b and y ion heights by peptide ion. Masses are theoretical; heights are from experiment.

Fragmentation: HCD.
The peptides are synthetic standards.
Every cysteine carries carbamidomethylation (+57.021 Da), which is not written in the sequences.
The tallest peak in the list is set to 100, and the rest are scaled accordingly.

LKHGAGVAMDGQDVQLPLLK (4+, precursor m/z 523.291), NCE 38
127.087	9 (b3+++)
147.113	27 (y1)
187.144	1 (y3++)
235.670	10 (y4++)
242.186	16 (b2)
260.197	43 (y2)
332.200	8 (b7++)
367.719	18 (b8++)
373.281	10 (y3)
379.245	5 (b3)
433.239	11 (b9++)
436.267	2 (b4)
470.334	100 (y4)
490.753	30 (b10++)
507.304	5 (b5)
519.263	7 (b11++)
564.325	6 (b6)
583.293	6 (b12++)
583.418	28 (y5)
640.806	19 (b13++)
663.394	20 (b7)
690.340	2 (b14++)
711.476	28 (y6)
734.431	28 (b8)
810.545	4 (y7)
865.471	12 (b9)
925.572	6 (y8)
980.498	7 (b10)
1037.520	5 (b11)

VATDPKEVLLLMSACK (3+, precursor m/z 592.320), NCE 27
147.113	7 (y1)
171.113	21 (b2)
272.160	2 (b3)
298.630	4 (y5++)
307.143	12 (y2)
355.172	9 (y6++)
378.181	10 (y3)
387.187	6 (b4)
411.714	4 (y7++)
420.727	4 (b8++)
465.213	52 (y4)
468.256	5 (y8++)
477.269	14 (b9++)
533.811	16 (b10++)
590.353	5 (b11++)
596.253	100 (y5)
612.335	1 (b6)
694.886	29 (y12++)
709.337	78 (y6)
741.378	8 (b7)
752.399	3 (y13++)
802.923	22 (y14++)
814.923	1 (b15++)
822.421	28 (y7)
838.442	14 (y15++)
840.446	32 (b8)
935.505	8 (y8)
953.530	62 (b9)
1034.574	2 (y9)
1066.614	47 (b10)
1163.616	4 (y10)
1179.698	6 (b11)

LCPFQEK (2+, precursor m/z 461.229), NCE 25
274.122	42 (b2)
324.671	6 (y5++)
404.214	3 (y3)
404.687	10 (y6++)
551.282	3 (y4)
648.335	100 (y5)
808.366	3 (y6)

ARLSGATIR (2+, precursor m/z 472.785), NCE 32
175.119	84 (y1)
228.146	21 (b2)
288.203	5 (y2)
437.267	11 (y8++)
460.288	5 (y4)
485.283	5 (b5)
517.309	32 (y5)
556.320	26 (b6)
604.341	79 (y6)
657.368	74 (b7)
717.425	100 (y7)
770.452	26 (b8)

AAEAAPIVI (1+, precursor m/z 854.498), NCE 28
231.170	9 (y2)
272.124	11 (b3)
343.161	15 (b4)
414.198	36 (b5)
441.307	100 (y4)
511.251	9 (b6)
512.344	11 (y5)
624.335	19 (b7)
723.404	14 (b8)

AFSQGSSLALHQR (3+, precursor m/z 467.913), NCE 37
175.119	31 (y1)
219.113	33 (b2)
220.622	14 (y3++)
277.164	6 (y4++)
303.178	38 (y2)
306.145	4 (b3)
312.682	14 (y5++)
369.224	9 (y6++)
412.741	8 (y7++)
440.236	78 (y3)
456.257	4 (y8++)
484.767	13 (y9++)
491.225	1 (b5)
553.320	66 (y4)
578.257	1 (b6)
592.313	3 (y11++)
624.358	100 (y5)
737.442	29 (y6)
824.474	33 (y7)
911.506	18 (y8)
968.527	73 (y9)

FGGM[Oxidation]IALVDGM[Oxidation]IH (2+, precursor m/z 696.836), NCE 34
156.077	100 (y1)
205.097	23 (b2)
262.119	100 (b3)
269.161	38 (y2)
409.154	87 (b4)
416.196	11 (y3)
473.218	34 (y4)
522.238	8 (b5)
566.280	2 (y10++)
588.245	33 (y5)
593.275	10 (b6)
687.313	29 (y6)
706.359	2 (b7)
800.397	27 (y7)
871.434	31 (y8)
984.518	10 (y9)

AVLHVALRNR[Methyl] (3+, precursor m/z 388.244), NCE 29
171.113	17 (b2)
189.135	24 (y1)
303.178	1 (y2)
322.204	6 (y5++)
371.738	34 (y6++)
421.256	3 (b4)
440.267	79 (y7++)
496.809	100 (y8++)
546.343	9 (y9++)
572.363	1 (y4)
643.400	6 (y5)
742.468	4 (y6)

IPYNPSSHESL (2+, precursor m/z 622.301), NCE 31
110.071	13 (immonium H)
132.102	8 (y1)
211.144	27 (b2)
219.134	11 (y2)
374.207	7 (b3)
378.680	6 (y7++)
448.717	14 (b8++)
485.235	16 (y4)
488.250	12 (b4)
513.238	24 (b9++)
556.754	22 (b10++)
565.759	93 (y10++)
572.267	9 (y5)
756.352	100 (y7)
759.367	6 (b7)
870.395	53 (y8)
896.426	9 (b8)
1033.458	40 (y9)
1130.511	30 (y10)